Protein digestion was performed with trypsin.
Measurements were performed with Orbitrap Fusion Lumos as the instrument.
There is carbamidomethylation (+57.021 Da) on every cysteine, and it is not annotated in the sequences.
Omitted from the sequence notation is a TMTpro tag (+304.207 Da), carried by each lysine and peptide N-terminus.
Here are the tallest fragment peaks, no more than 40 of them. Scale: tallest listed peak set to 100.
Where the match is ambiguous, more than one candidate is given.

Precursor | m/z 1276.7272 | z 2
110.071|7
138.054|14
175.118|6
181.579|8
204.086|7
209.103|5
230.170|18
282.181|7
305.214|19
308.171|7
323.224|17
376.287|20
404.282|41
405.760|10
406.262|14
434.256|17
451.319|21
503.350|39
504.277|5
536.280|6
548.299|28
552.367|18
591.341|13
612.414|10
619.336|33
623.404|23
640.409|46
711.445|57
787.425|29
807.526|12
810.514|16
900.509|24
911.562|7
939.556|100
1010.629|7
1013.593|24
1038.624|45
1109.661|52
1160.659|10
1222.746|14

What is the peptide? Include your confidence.
ENAPAIIFIDEIDAIATK
Certainty: secure

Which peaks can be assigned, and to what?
{"internal PAI": 282.181, "tag ion": 305.214, "a1": 406.262, "b1": 434.256, "y1": 451.319, "b2": 548.299, "y2": 552.367, "a3": 591.341, "b3": 619.336, "y3": 623.404, "b5": 787.425, "y5": 807.526, "b6": 900.509, "b7": 1013.593, "b8": 1160.659}

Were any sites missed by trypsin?
Count: 0.

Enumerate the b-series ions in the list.
b1, b2, b3, b5, b6, b7 and b8.

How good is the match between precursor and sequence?
That is an error of +0.2 ppm, since the calculated m/z is 1276.7270.

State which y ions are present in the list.
y1, y2, y3 and y5.